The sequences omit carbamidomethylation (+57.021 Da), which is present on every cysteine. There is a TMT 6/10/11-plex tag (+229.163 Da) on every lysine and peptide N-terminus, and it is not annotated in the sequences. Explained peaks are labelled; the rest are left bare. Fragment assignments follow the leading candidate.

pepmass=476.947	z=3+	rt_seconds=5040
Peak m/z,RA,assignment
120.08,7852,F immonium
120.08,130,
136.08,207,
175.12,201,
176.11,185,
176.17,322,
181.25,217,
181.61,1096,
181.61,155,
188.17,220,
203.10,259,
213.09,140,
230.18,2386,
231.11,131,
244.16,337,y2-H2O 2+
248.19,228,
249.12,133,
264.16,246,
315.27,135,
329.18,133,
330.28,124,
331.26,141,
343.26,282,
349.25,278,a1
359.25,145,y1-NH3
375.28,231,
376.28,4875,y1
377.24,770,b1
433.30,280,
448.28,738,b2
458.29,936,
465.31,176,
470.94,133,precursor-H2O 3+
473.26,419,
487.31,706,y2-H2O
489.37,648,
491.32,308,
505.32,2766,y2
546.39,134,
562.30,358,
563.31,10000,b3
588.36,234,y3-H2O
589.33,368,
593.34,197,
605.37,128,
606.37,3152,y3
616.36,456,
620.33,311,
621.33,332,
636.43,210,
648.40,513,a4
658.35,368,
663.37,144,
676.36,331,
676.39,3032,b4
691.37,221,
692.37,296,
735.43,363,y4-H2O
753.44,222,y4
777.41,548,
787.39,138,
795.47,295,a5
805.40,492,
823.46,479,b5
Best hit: FADLFTEK
Estimated probability: 99%
Modifications: only the fixed ones
Elemental formula: C62[13C]8H107N11[15N]2O18
Bonds covered: 7 of 7
Source protein: Cysteine synthase A (cysK, P0ABK6)
Location: 312-319
Taxon: Escherichia coli
Measured neutral mass: 1427.819 Da
Peptide ends: one end was not made by the enzyme

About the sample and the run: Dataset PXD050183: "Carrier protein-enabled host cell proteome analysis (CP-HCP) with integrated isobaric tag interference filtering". The specimen is from Escherichia coli. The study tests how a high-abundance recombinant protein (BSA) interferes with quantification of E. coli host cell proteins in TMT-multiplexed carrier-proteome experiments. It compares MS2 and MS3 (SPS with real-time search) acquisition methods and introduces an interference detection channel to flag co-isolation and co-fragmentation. Sample conditions: strain: DH5-alpha; material: cell lysate digest; medium: LB broth. The protease here was trypsin. Instrument used: Orbitrap Fusion. Fragmentation used: HCD.